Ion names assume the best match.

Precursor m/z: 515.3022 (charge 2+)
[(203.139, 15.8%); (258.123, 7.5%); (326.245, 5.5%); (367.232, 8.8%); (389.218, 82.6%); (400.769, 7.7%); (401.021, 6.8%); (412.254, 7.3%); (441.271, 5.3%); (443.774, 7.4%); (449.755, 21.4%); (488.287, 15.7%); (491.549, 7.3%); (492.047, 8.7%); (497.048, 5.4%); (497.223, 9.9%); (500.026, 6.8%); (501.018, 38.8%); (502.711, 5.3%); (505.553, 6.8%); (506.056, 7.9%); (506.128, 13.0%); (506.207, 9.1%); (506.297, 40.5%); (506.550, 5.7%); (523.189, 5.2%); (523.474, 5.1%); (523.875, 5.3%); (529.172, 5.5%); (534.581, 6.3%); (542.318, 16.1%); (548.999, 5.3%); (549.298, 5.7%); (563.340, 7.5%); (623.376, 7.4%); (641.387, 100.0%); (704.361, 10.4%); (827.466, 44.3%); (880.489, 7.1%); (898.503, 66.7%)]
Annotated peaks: 203.139 = y2, 389.218 = y3, 488.287 = y4, 704.361 = y6, 326.245 = b3, 441.271 = b4, 542.318 = b5, 641.387 = b6, 827.466 = b7, 898.503 = b8, 623.376 = b6-H2O, 880.489 = b8-H2O, 506.297 = precursor-H2O(2+), 258.123 = int. WA
Sequences that fit:
- ILVDTVWAL	almost certain
Mods: none; Chemical formula: C50H80N10O13; Monoisotopic mass: 1028.5906 Da; Precursor mass error: -0.8 ppm; Backbone bonds with an ion: 6 of 8; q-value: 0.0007; Precursor neutral mass: 1028.590 Da; Order not shown by the fragments: I1-V3

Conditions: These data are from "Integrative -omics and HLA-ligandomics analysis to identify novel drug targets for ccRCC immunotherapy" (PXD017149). Species: Homo sapiens. Conditions of this sample: material: non-tumor kidney tissue; clinical group: non-tumor tissue of ccRCC patient. Which protease was used? None; the peptides were measured undigested. Acquisition: CID on LTQ Orbitrap.